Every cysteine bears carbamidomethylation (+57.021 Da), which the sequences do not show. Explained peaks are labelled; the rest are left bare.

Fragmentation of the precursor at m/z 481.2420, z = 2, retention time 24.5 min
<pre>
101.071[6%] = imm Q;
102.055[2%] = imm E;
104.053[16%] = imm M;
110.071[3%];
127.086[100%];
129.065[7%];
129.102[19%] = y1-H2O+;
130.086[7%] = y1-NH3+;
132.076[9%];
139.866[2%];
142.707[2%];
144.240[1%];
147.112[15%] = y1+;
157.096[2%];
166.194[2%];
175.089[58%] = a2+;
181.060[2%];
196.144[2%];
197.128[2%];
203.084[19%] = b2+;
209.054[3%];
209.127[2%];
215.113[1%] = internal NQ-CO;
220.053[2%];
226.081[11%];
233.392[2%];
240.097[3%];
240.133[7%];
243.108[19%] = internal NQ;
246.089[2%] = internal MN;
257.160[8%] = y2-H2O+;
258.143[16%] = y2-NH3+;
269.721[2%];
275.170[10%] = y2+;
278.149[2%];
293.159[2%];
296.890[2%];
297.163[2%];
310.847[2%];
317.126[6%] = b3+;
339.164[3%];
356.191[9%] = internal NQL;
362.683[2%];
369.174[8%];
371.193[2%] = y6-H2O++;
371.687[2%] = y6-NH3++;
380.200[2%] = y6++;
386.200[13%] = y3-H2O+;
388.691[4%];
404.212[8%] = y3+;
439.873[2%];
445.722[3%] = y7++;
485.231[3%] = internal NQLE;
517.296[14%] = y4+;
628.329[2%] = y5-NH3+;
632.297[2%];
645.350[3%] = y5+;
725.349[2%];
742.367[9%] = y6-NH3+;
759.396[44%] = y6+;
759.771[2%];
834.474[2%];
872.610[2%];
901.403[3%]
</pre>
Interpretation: AMNQLEQK (firm, 99%)
Theoretical neutral mass: 960.4699 Da
Error: -0.4 ppm
Intensity explained: 61%
Cleavages seen: 7 of 7
Protein: 1,4-alpha-glucan branching enzyme (Bm5528, A0A4E9FA70)
Organism: Brugia malayi

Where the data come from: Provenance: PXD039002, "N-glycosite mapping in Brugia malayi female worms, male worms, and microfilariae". Organism: Brugia malayi. Sample conditions: material: whole worms; time: adult female; treatment: PNGase F deglycosylation in 18O water; extract: total tryptic peptides (no enrichment). Protein cleavage by trypsin. The peptide ions were fragmented by HCD; the mass spectrometer was Q Exactive.